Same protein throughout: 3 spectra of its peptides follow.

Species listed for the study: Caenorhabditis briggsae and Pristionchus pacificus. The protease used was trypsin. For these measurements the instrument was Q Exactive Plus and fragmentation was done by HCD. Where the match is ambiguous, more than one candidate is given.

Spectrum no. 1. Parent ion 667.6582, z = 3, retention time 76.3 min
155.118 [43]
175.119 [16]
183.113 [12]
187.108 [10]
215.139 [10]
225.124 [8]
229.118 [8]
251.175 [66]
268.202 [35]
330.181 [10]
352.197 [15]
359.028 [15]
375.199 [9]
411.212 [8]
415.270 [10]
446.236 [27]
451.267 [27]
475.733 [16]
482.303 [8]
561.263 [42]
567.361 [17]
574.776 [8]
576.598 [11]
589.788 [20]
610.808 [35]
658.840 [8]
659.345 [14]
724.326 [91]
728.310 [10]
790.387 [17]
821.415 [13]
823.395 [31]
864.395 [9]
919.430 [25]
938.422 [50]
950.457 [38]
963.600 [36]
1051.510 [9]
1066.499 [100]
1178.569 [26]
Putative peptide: TLHVPSGEELDVYDAAER, probability 0.99
Matched peaks:
| m/z | ion |
|---|---|
| 724.326 | y6+ |
| 938.422 | y8+ |
| 561.263 | y5+ |
| 950.457 | b9+ |
| 823.395 | y7+ |
| 451.267 | b4+ |
| 446.236 | y4+ |
| 1178.569 | b11+ |
| 589.788 | b11++ |
| 175.119 | y1+ |
| 475.733 | b9++ |
| 352.197 | b3+ |
| 821.415 | b8+ |
| 215.139 | b2+ |
| 375.199 | y3+ |
| 1051.510 | y9+ |
| 411.212 | b8++ |
| 229.118 | internal LD |

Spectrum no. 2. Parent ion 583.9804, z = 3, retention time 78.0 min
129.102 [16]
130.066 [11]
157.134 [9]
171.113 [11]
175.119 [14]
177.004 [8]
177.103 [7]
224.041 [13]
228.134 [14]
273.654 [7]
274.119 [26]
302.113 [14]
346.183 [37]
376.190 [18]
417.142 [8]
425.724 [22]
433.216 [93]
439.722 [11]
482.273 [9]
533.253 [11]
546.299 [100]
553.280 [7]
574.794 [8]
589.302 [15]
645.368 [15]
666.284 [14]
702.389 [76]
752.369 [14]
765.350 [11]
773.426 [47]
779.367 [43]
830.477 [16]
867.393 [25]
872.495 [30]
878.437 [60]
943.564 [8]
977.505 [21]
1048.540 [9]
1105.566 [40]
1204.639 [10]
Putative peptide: AIDDHNLVVAGVLSGNR, probability 0.99
Matched peaks:
| m/z | ion |
|---|---|
| 546.299 | y5+ |
| 433.216 | y4+ |
| 702.389 | y7+ |
| 878.437 | b8+ |
| 773.426 | y8+ |
| 779.367 | b7+ |
| 1105.566 | b11+ |
| 346.183 | y3+ |
| 872.495 | y9+ |
| 977.505 | b9+ |
| 645.368 | y6+ |
| 228.134 | internal NL |
| 666.284 | b6+ |
| 175.119 | y1+ |
| 171.113 | internal VA |
| 439.722 | b8++ |
| 1204.639 | b12+ |
| 157.134 | a2+ |
| 1048.540 | b10+ |
| 553.280 | b11++ |
| 273.654 | y5++ |

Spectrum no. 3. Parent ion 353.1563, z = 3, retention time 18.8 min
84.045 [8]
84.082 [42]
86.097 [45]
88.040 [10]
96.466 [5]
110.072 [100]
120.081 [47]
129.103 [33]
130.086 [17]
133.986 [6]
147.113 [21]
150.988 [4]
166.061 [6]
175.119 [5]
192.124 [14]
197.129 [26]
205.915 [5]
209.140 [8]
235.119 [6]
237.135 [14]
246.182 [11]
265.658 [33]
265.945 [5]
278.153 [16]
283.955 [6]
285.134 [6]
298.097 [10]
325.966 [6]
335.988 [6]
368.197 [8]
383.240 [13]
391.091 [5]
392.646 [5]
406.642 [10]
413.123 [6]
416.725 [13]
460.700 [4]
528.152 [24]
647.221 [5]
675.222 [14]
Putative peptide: HC(cam)DDFHVK, probability 0.99
Matched peaks:
| m/z | ion |
|---|---|
| 110.072 | H immonium |
| 120.081 | F immonium |
| 84.082 | K-NH3 immonium |
| 129.103 | y1-H2O+ |
| 265.658 | y4++ |
| 528.152 | b4+ |
| 147.113 | y1+ |
| 130.086 | y1-NH3+ |
| 192.124 | y3++ |
| 237.135 | internal HV |
| 675.222 | b5+ |
| 383.240 | y3+ |
| 246.182 | y2+ |
| 406.642 | b6++ |
| 88.040 | D immonium |
| 298.097 | b2+ |
| 209.140 | internal HV-CO |
| 285.134 | internal FH |
| 413.123 | b3+ |
| 391.091 | internal C(cam)DD |
| 647.221 | a5+ |
| 460.700 | y7++ |

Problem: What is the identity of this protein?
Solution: Cytoplasmic aconitate hydratase (WBGene00108253, A0A2A6D1A6, Pristionchus pacificus).

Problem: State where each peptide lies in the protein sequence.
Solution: HCDDFHVK (47-54), AIDDHNLVVAGVLSGNR (514-530), TLHVPSGEELDVYDAAER (735-752).

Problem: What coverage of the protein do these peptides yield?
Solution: The sequence coverage is 43 of 873 residues, equal to 5%.